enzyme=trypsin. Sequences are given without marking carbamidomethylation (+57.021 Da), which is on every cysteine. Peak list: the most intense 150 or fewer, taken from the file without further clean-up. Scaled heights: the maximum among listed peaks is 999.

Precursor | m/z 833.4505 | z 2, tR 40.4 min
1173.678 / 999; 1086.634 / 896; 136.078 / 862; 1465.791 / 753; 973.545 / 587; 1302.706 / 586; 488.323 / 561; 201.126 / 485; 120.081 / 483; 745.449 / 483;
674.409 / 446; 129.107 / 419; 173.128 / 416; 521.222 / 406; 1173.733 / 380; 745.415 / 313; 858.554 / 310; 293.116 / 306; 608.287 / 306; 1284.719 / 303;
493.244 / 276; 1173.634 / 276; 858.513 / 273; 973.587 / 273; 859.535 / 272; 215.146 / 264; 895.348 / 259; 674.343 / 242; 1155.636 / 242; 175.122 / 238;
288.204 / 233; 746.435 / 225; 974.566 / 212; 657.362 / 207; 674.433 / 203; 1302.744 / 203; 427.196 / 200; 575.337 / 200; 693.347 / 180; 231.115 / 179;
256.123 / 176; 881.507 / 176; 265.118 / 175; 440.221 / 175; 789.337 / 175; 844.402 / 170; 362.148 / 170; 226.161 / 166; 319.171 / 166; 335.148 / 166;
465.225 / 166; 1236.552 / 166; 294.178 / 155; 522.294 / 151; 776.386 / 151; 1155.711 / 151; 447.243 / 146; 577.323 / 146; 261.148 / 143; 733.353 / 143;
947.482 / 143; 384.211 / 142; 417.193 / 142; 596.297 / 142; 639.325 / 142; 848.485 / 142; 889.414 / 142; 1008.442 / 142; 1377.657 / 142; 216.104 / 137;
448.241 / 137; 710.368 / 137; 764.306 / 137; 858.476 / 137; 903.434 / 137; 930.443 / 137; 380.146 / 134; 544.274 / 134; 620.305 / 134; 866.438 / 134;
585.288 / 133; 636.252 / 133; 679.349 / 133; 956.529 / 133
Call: SIYESLDLAWSLLR
Confidence: secure, 99%
Competing matches: none in contention
PTMs: none
Formula: C77H120N18O23
Theoretical neutral mass: 1664.8774 Da
Matched intensity: 45%
Backbone bonds with an ion: 11 of 13
Order not shown by the fragments: S1-I2, S11-L12
Peaks accounted for: 136.078 = imm(Y), 173.128 = a2, 175.122 = y1, 201.126 = b2, 265.118 = int YE-CO, 288.204 = y2, 293.116 = int YE, 380.146 = int YES, 488.323 = y4, 657.362 = y5-NH3, 674.409 = y5, 693.347 = b6, 745.449 = y6, 858.513 = y7, 903.434 = b8-H2O, 956.529 = y8-NH3, 973.545 = y8, 1086.634 = y9, 1155.636 = y10-H2O, 1173.678 = y10, 1284.719 = y11-H2O, 1302.706 = y11, 1465.791 = y12